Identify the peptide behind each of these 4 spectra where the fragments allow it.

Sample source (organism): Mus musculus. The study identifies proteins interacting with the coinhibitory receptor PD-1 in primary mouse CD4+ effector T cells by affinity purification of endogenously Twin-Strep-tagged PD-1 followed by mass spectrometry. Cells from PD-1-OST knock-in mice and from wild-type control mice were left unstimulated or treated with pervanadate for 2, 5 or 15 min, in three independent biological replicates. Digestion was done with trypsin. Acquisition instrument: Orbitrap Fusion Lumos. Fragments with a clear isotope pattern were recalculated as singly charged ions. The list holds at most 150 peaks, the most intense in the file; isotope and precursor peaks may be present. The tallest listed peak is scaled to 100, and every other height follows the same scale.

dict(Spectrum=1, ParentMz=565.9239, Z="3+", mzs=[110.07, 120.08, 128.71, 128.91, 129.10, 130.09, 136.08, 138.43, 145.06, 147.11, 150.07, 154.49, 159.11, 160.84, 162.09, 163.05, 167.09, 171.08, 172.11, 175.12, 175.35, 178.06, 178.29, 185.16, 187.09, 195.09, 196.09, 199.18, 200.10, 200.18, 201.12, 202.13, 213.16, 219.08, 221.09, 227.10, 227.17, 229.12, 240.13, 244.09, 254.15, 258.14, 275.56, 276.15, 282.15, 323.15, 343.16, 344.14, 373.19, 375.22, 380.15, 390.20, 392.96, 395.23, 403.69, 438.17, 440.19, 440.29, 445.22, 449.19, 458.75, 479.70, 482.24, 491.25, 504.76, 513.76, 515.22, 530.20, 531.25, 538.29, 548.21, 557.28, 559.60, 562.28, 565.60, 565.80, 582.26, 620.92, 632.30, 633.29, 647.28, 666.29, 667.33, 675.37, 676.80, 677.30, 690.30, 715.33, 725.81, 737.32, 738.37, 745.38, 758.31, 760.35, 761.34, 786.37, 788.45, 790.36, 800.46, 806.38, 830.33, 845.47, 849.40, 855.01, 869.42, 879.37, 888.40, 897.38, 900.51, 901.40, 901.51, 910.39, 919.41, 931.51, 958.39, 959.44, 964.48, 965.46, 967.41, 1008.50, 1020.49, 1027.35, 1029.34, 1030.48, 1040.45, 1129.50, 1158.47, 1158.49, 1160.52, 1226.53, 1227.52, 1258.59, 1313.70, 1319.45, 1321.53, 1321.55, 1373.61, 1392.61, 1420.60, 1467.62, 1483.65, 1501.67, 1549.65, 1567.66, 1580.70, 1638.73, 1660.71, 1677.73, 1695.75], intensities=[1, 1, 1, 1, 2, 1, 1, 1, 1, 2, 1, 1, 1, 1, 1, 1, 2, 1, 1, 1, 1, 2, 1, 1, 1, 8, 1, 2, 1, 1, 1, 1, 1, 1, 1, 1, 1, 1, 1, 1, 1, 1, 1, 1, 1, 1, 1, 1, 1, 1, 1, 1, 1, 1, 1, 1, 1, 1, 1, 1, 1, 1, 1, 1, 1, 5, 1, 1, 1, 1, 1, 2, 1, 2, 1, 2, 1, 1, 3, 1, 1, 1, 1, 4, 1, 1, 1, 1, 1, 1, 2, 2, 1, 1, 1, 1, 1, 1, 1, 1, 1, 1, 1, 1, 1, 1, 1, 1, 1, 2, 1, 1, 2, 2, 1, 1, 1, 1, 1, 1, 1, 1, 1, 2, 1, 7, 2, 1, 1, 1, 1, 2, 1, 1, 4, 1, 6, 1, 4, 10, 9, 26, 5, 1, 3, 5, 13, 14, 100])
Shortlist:
#1 GHQDVEAAQAEYVEK with a sodium ion in place of a proton (+21.982 Da); the site is not settled (high)
From protein: Propionyl-CoA carboxylase beta chain, mitochondrial (Pccb, Q99MN9)
Location: 477-491
Fragment assignments: 1695.75: prec, 1501.67: y(13), 1483.65: y(13)-H2O, 195.09: b(2), 1373.61: y(12), 1638.73: y(14), 1549.65: b(14), 1321.53: b(12), 1420.60: b(13), 147.11: y(1), 1158.47: b(11), 1258.59: y(11), 167.09: a(2), 129.10: y(1)-H2O, 738.37: y(6), 479.70: b(9)²⁺, 323.15: b(3), 258.14: y(2)-H2O, 136.08: immonium Y, 276.15: y(2), 130.09: y(1)-NH3, 1392.61: a(13), 538.29: y(4), 438.17: b(4), 830.33: b(8), 515.22: b(10)²⁺, 375.22: y(3), 849.40: y(7)-NH3, 343.16: int. QDV, 380.15: b(7)²⁺, 1008.50: y(9), 958.39: b(9), 196.09: b(2) M+1, 110.07: immonium H

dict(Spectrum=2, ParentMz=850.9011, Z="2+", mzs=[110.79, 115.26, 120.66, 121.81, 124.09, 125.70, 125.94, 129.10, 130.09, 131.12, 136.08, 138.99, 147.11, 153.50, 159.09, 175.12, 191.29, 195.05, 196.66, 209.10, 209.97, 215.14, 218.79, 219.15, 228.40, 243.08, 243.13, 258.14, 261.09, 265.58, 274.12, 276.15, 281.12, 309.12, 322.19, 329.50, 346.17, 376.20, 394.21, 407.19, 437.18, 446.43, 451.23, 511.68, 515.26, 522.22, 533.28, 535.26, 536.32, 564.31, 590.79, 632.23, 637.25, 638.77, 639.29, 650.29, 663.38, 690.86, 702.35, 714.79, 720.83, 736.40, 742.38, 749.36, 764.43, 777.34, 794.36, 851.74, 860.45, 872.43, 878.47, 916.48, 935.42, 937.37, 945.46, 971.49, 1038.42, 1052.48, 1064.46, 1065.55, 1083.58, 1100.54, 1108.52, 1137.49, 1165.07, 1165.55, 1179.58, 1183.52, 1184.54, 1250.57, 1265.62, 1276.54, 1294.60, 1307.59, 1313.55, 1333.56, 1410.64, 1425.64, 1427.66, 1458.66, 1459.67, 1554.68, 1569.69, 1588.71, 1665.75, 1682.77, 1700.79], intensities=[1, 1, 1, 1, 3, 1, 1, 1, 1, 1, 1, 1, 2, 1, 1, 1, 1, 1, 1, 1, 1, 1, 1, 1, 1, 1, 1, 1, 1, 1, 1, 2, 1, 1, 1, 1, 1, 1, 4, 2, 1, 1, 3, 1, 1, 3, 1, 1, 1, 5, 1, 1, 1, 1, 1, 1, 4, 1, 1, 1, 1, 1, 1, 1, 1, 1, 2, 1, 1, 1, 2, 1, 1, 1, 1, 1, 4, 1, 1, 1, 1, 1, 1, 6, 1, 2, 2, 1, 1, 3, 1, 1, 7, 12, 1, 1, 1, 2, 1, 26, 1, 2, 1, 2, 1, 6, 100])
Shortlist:
#1 LC[Carbamidomethyl]YVGYNIE[Carbamidomethyl]QEQK (very low)
#2 LC[Carbamidomethyl]YVGYNIEQE[Carbamidomethyl]QK (very low)
Fragment assignments, taking the likeliest candidate: 1700.79: prec, 1554.68: b(12), 147.11: y(1), 794.36: y(12)²⁺, 1165.55: y(9), 274.12: b(2), 258.14: y(2)-NH3, 129.10: y(1)-H2O, 1108.52: y(8), 130.09: y(1)-NH3, 437.18: b(3), 136.08: immonium Y, 1569.69: y(12)-H2O, 945.46: y(7), 1427.66: y(11), 1410.64: y(11)-NH3

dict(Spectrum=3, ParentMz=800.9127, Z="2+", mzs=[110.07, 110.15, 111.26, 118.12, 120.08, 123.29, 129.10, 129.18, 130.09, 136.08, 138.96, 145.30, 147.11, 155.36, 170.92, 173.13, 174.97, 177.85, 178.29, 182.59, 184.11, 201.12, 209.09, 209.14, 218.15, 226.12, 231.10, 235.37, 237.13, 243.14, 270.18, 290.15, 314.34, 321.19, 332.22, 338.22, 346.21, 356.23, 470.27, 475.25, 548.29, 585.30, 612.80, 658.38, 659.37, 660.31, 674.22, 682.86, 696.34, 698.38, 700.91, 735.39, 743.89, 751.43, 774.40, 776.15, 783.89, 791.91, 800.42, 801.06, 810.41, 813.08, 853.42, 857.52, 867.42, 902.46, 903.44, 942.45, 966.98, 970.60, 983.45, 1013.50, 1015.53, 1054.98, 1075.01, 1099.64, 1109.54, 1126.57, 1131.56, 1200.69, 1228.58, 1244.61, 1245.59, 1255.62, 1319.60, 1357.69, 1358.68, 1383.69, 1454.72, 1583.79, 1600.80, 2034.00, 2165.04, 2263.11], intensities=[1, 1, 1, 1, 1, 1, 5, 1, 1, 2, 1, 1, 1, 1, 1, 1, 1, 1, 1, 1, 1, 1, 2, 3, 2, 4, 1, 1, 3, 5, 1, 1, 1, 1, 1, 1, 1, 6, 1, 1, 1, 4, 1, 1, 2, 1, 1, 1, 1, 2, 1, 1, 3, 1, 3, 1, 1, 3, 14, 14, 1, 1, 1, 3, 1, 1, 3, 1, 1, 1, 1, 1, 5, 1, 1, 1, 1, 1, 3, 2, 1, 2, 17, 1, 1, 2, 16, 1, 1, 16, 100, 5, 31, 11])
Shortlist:
#1 NKLNDLEDALQ[Deamidated]QAK (low)
#2 NKLNDLEDALQQ[Deamidated]AK (low)
From protein: Keratin, type II cytoskeletal 1 (KRT1, P04264)
Location: 442-455
Fragment assignments, taking the likeliest candidate: 1245.59: y(11), 1358.68: y(12), 356.23: b(3), 243.14: b(2), 129.10: y(1)-H2O, 226.12: b(2)-NH3, 585.30: b(5), 743.89: y(13)²⁺, 791.91: prec-H2O²⁺, 774.40: y(7), 903.44: y(8), 1131.56: y(10), 659.37: y(6), 698.38: b(6), 218.15: y(2), 475.25: y(4), 470.27: b(4), 942.45: b(8), 338.22: b(3)-H2O, 1255.62: b(11), 1109.54: b(10)-NH3, 346.21: y(3), 1013.50: b(9), 1126.57: b(10), 147.11: y(1), 1454.72: b(13), 810.41: b(7)-NH3, 1228.58: y(11)-NH3, 201.12: y(2)-NH3, 130.09: y(1)-NH3

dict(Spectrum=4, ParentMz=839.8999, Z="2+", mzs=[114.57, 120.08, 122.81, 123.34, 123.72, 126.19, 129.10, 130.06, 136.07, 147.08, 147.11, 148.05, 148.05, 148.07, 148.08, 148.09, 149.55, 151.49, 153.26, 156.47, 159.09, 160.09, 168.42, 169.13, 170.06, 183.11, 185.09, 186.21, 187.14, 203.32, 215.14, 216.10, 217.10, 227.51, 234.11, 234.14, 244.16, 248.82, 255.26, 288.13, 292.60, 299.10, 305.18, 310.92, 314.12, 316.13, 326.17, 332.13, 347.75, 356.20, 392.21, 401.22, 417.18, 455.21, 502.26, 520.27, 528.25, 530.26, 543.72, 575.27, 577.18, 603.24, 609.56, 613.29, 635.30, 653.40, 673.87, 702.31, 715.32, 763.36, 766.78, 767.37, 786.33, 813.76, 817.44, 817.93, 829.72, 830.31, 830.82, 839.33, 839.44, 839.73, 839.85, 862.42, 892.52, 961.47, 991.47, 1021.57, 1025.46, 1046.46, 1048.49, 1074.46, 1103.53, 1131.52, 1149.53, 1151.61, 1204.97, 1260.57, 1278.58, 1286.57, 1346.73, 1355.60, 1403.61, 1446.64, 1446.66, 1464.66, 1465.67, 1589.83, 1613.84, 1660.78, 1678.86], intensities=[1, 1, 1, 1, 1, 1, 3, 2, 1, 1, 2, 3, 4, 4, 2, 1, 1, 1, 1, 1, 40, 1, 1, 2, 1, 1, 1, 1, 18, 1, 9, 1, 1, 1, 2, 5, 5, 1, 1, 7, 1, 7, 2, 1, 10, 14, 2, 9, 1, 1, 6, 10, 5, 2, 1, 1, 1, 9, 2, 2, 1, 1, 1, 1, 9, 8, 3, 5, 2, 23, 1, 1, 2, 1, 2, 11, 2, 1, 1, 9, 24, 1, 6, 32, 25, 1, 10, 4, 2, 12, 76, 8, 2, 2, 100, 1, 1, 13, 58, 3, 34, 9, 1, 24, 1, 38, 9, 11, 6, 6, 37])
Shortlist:
#1 TLWETGEVQS[Formyl]QSASK (high)
Molecular formula: C71H111N19O28
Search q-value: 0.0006
From protein: Lymphocyte-specific protein 1 (Lsp1, P19973)
Location: 256-270
Fragment assignments: 1149.53: y(11), 1048.49: y(10), 1278.58: y(12), 159.09: immonium W, 1464.66: y(13), 862.42: y(8), 763.36: y(7), 187.14: a(2), 316.13: int. WE, 1260.57: y(12)-H2O, 991.47: y(9), 401.22: b(3), 215.14: b(2), 530.26: b(4), 1465.67: y(13) M+1, 635.30: y(6), 288.13: int. WE-CO, 392.21: y(4), 234.14: y(2), 417.18: int. WET, 129.10: y(1)-H2O, 305.18: y(3), 1131.52: y(11)-H2O, 147.11: y(1), 575.27: y(11)²⁺, 1446.66: y(13)-H2O, 502.26: y(5)-H2O, 520.27: y(5), 613.29: b(5)-H2O, 160.09: immonium W M+1